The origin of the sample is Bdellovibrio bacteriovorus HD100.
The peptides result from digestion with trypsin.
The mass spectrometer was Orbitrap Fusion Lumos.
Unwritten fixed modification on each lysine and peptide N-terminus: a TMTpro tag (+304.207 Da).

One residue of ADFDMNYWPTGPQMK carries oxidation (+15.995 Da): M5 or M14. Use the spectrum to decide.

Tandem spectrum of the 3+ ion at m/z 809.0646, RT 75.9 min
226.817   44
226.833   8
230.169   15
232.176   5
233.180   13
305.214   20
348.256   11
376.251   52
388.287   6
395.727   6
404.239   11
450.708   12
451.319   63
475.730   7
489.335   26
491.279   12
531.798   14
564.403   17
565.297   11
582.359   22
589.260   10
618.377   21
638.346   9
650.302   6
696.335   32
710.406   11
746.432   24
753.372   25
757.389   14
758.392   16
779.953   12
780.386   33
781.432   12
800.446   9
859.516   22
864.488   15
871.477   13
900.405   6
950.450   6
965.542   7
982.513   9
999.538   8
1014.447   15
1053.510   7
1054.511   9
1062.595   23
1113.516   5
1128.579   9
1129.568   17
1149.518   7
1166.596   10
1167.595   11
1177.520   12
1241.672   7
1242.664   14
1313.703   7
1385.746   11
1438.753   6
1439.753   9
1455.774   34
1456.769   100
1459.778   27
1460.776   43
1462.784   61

Site: M5. Peptide: ADFDM[+15.9949]NYWPTGPQMK. M5 accounts for y2 at 582.359, b6 at 1014.447 and y7 at 1062.595, which M14 cannot do.

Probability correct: 99%
Peaks accounted for:
| m/z | ion |
|---|---|
| 451.319 | y1 |
| 376.251 | b1 |
| 753.372 | b4 |
| 1062.595 | y7 |
| 582.359 | y2 |
| 305.214 | intact tag |
| 1014.447 | b6 |
| 864.488 | y5 |
| 531.798 | y7++ |
| 491.279 | b2 |
| 1177.520 | b7 |
| 348.256 | a1 |
| 710.406 | y3 |
| 404.239 | y4++ |
| 638.346 | b3 |
| 1149.518 | a7 |
| 965.542 | y6 |
| 950.450 | b6-CH4SO |
| 900.405 | b5 |
| 395.727 | y4-NH3++ |
| 1113.516 | b7-CH4SO |